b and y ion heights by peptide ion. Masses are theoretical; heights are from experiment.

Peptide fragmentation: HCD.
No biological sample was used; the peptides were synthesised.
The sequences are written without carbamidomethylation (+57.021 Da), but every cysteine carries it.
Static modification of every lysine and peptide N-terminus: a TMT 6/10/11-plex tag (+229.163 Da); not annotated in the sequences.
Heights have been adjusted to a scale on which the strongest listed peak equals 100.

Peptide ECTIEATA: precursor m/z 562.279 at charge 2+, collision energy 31
191.103 ... 35 [y2]
262.140 ... 4 [y3]
359.213 ... 5 [b1]
519.243 ... 8 [b2]
620.291 ... 59 [b3]
733.375 ... 65 [b4]
862.418 ... 100 [b5]
933.455 ... 57 [b6]

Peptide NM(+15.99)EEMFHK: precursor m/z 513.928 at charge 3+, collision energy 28
257.171 ... 100 [y2^2]
330.705 ... 40 [y3^2]
344.213 ... 3 [b1]
376.276 ... 70 [y1]
396.225 ... 22 [y4^2]
460.747 ... 13 [y5^2]
491.249 ... 5 [b2]
513.335 ... 97 [y2]
525.268 ... 2 [y6^2]
582.754 ... 17 [b7^2]
620.291 ... 13 [b3]
660.403 ... 17 [y3]
749.334 ... 27 [b4]
791.444 ... 4 [y4]
880.374 ... 23 [b5]
1027.443 ... 18 [b6]

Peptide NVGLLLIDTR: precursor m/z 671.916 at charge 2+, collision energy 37
175.119 ... 9 [y1]
276.167 ... 100 [y2]
344.213 ... 15 [b1]
391.194 ... 2 [y3]
443.282 ... 8 [b2]
500.303 ... 8 [b3]
613.387 ... 18 [b4]
617.362 ... 2 [y5]
726.471 ... 22 [b5]
730.446 ... 2 [y6]
839.555 ... 14 [b6]
900.551 ... 6 [y8]
952.639 ... 4 [b7]
999.620 ... 4 [y9]
1067.666 ... 20 [b8]

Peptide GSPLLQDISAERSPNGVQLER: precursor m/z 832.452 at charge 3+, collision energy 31
175.119 ... 30 [y1]
287.192 ... 4 [b1]
304.162 ... 1 [y2]
374.224 ... 12 [b2]
417.246 ... 1 [y3]
456.749 ... 2 [y8^2]
545.304 ... 2 [y4]
578.315 ... 20 [y10^2]
584.361 ... 13 [b4]
678.355 ... 2 [y12^2]
697.445 ... 10 [b5]
701.394 ... 4 [y6]
721.871 ... 2 [y13^2]
748.917 ... 11 [b12^2]
778.413 ... 100 [y14^2]
792.433 ... 10 [b13^2]
815.437 ... 2 [y7]
825.503 ... 6 [b6]
835.926 ... 2 [y15^2]
897.981 ... 5 [b15^2]
912.490 ... 12 [y8]
926.492 ... 6 [b16^2]
940.530 ... 57 [b7]
956.498 ... 4 [y17^2]
976.026 ... 11 [b17^2]
999.522 ... 13 [y9]
1013.040 ... 2 [y18^2]
1040.055 ... 11 [b18^2]
1053.614 ... 6 [b8]
1061.566 ... 18 [y19^2]
1096.597 ... 6 [b19^2]
1105.082 ... 6 [y20^2]
1140.646 ... 4 [b9]
1161.119 ... 39 [b20^2]
1340.726 ... 7 [b11]

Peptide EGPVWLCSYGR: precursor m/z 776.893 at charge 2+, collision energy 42
175.119 ... 58 [y1]
232.140 ... 16 [y2]
359.213 ... 81 [b1]
378.179 ... 17 [y6^2]
395.204 ... 22 [y3]
416.234 ... 50 [b2]
482.236 ... 20 [y4]
513.287 ... 16 [b3]
569.279 ... 2 [y9^2]
612.355 ... 100 [b4]
642.266 ... 16 [y5]
755.350 ... 14 [y6]
798.435 ... 47 [b5]
911.519 ... 13 [b6]
941.430 ... 16 [y7]
1040.498 ... 2 [y8]
1071.549 ... 3 [b7]
1137.551 ... 9 [y9]
1158.582 ... 3 [b8]
1194.572 ... 27 [y10]

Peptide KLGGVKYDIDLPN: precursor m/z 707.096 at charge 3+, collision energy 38
133.061 ... 5 [y1]
230.114 ... 82 [y2]
294.218 ... 5 [b1^2]
343.198 ... 4 [y3]
350.760 ... 4 [b2^2]
379.270 ... 2 [b3^2]
407.781 ... 2 [b4^2]
457.315 ... 2 [b5^2]
587.428 ... 7 [b1]
635.944 ... 7 [b6^2]
700.512 ... 4 [b2]
717.476 ... 4 [b7^2]
774.990 ... 42 [b8^2]
814.555 ... 2 [b4]
831.531 ... 5 [b9^2]
889.045 ... 100 [b10^2]
913.624 ... 2 [b5]
945.587 ... 7 [b11^2]